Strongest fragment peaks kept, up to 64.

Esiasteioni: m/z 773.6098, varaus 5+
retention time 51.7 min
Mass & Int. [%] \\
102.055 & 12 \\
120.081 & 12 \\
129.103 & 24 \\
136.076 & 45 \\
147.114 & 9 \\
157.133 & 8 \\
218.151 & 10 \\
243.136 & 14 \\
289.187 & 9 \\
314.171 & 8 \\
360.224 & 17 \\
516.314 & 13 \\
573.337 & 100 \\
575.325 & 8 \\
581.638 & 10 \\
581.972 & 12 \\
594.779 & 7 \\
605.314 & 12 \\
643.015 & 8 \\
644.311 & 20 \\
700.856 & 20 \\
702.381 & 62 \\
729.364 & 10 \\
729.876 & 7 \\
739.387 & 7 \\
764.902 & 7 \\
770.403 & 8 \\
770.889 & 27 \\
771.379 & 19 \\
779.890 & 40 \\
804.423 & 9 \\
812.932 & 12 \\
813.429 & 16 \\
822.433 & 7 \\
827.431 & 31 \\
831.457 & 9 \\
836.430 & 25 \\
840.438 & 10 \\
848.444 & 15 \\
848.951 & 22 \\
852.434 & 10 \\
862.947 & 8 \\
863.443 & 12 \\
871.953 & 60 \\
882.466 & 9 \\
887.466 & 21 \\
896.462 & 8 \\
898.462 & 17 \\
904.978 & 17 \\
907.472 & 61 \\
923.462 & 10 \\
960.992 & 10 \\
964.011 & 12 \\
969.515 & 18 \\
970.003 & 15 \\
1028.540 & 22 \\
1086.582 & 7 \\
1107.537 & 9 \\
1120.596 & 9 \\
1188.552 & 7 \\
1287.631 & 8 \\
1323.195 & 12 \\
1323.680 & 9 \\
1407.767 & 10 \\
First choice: VGHMGSAKEYQVLGTLAAIELAFKELGYNAEGGVAAAK
Probability: 0.99
Modifications: none
Molecular formula: C173H275N45O53S
Intensity explained: 87%
Bonds covered: 23 of 37
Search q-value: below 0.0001
Protein match: Aspartate aminotransferase (aspC, Q6M080)
Species: Methanococcus maripaludis
Ion assignments:
m/z 102.055: immonium E
m/z 120.081: immonium F
m/z 129.103: a2
m/z 136.076: immonium Y
m/z 147.114: y1
m/z 218.151: y2
m/z 243.136: internal-IE
m/z 289.187: y3
m/z 314.171: internal-AIE
m/z 360.224: y4
m/z 516.314: y6
m/z 573.337: y7
m/z 581.638: b17+++
m/z 581.972: b17+++ isotope
m/z 594.779: b11++
m/z 605.314: b18+++
m/z 643.015: b19+++
m/z 644.311: b12++
m/z 700.856: b13++
m/z 702.381: y8
m/z 729.364: b14++
m/z 739.387: y15++
m/z 770.889: b15-H2O++
m/z 771.379: b15-NH3++
m/z 779.890: b15++
m/z 812.932: y16++
m/z 813.429: y16++ isotope
m/z 827.431: b16-H2O++
m/z 836.430: b16++
m/z 848.444: y17++
m/z 848.951: y17++ isotope
m/z 862.947: b17-H2O++
m/z 863.443: b17-NH3++
m/z 871.953: b17++
m/z 887.466: y10
m/z 896.462: y18-NH3++
m/z 898.462: b18-H2O++
m/z 904.978: y18++
m/z 907.472: b18++
m/z 960.992: y19-NH3++
m/z 964.011: b19++
m/z 969.515: y19++
m/z 1028.540: b20++
m/z 1107.537: y12
m/z 1120.596: b22++
m/z 1188.552: b11
m/z 1287.631: b12
m/z 1407.767: b27++

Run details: Organisms in this study: Nitratidesulfovibrio vulgaris str. Hildenborough and Methanococcus maripaludis S2. Sample conditions: treatment: monoculture; material: whole cells; medium: CCMA medium, anaerobic, 37 °C; time: stationary phase. Enzyme: trypsin. The peptide ions were fragmented by HCD; the mass spectrometer was Orbitrap Exploris 480.